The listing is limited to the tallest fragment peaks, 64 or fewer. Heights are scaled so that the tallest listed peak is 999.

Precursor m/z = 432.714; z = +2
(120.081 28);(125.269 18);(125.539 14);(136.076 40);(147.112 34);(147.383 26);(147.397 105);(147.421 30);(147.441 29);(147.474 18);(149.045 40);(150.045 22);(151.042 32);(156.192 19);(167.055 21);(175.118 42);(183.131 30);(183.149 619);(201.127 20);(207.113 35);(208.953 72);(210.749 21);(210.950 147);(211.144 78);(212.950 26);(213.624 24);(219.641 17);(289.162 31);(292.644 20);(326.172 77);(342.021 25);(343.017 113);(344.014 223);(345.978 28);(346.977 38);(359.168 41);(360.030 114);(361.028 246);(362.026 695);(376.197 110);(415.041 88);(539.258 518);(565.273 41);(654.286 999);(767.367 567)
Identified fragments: Imm-Y 136.076; y1 175.118; a2 183.149; b2 211.144; y3 289.162; b3 326.172; y4-NH3 359.168; y4 376.197; y5 539.258; y6 654.286; y7 767.367
Ranked matches: {"PIDYSGGR": "secure"}
Modifications: none | Theoretical neutral mass: 863.4137 Da | Explained intensity: 56% | Protein match: Protein disulfide-isomerase (LOC113501048, A0A7E5WAY7) | Protein's organism: Trichoplusia ni | Specificity: one end was not made by the enzyme | Order not shown by the fragments: none

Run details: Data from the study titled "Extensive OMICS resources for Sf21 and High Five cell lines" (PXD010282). Organisms in this study: Spodoptera frugiperda and Trichoplusia ni. Experimental condition: strain: High Five; material: cells; extract: tryptic peptides, high pH reversed-phase prefractionated; method: MaxQuant Andromeda peak list, HCD FTMS. Digested with trypsin. Fragment peaks have been charge-reduced to 1+ wherever their charge could be determined.